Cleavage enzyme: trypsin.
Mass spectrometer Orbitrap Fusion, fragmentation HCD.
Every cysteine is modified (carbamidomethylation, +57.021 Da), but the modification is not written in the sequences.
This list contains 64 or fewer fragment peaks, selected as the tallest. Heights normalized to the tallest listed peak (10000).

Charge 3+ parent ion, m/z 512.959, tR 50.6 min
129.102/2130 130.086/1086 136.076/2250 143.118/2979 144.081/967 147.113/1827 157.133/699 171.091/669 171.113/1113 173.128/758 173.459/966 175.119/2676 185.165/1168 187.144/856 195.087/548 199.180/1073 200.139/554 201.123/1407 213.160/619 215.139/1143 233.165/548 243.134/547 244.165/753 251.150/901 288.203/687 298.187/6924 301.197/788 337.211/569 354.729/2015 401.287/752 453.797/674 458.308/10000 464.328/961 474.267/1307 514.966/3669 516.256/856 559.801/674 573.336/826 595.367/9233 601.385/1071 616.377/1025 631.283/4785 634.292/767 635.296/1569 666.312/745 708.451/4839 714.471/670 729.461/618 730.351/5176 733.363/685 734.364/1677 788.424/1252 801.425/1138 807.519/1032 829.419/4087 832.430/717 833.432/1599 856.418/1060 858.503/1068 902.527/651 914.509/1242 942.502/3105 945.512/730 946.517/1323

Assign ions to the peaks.
  175.119 y1
  288.203 y2
  401.287 y3
  458.308 y4
  595.367 y5
  298.187 y5^2
  708.451 y6
  354.729 y6^2
  807.519 y7
  453.797 y8^2
  516.256 b4
  631.283 b5
  730.351 b6
  829.419 b7
  942.502 b8
  801.425 a7
  914.509 a8
  143.118 internal-GL-CO
  171.113 internal-GL
  185.165 internal-VL-CO
  195.087 internal-HG
  213.160 internal-VL
  251.150 internal-LH

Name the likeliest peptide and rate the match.
RPFDDVVLHGLIR
Posterior probability: 99%
Competing matches: n/a

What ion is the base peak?
That's y4 at m/z 458.308, in other words the last 4 residues (GLIR), charge 1+.

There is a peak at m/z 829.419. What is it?
What appears at m/z 829.419 is b7, namely the first 7 residues (RPFDDVV), charge 1+.

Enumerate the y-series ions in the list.
y1, y2, y3, y4, y5, y6, y7 and y8.